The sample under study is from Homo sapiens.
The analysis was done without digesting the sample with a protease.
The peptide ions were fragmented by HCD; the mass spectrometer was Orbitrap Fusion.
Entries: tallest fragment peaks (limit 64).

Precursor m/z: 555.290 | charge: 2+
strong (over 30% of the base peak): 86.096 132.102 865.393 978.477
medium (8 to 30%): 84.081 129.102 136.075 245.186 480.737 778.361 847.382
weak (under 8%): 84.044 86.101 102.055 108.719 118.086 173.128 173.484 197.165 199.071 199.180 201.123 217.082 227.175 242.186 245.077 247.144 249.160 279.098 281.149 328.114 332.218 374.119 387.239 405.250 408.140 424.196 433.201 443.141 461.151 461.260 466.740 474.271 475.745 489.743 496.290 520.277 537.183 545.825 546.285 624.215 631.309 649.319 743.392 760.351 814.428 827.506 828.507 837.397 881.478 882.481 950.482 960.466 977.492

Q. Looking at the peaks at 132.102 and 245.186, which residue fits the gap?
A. That is a gap of 113.084, so it matches leucine or isoleucine (L/I) (residue mass 113.084).

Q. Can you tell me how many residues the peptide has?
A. It contains 9 residues.

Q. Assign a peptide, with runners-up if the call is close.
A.
  KLYDEESLL (0.99)

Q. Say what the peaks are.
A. 86.096 [imm. L/I], 978.477 [b8], 132.102 [y1], 865.393 [b7], 847.382 [b7-H2O], 136.075 [imm. Y], 84.081 [imm. K-NH3], 480.737 [b8-H2O++], 778.361 [b6], 245.186 [y2], 489.743 [b8++], 960.466 [b8-H2O], 649.319 [b5], 546.285 [parent-H2O++], 173.128 [internal-SL-CO], 520.277 [b4], 405.250 [b3], 201.123 [internal-SL], 102.055 [imm. E], 424.196 [b7-H2O++], 950.482 [a8], 837.397 [a7], 433.201 [b7++], 245.077 [internal-DE], 279.098 [internal-YD], 227.175 [y2-H2O], 408.140 [internal-YDE], 242.186 [b2], 374.119 [internal-DEE], 217.082 [internal-ES], 332.218 [y3], 84.044 [imm. E-H2O], 537.183 [internal-YDEE], 387.239 [b3-H2O], 760.351 [b6-H2O], 461.260 [y4], 631.309 [b5-H2O], 199.071 [internal-ES-H2O], 461.151 [internal-DEES]

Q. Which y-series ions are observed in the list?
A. y1, y2, y3 and y4.

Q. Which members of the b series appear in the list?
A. b2, b3, b4, b5, b6, b7 and b8.

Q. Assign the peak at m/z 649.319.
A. m/z 649.319 is assigned as b5, that is, the first 5 residues (KLYDE), charge 1+.

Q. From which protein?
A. Chromodomain-helicase-DNA-binding protein 8 (CHD8, Q9HCK8), residues 2113 to 2121.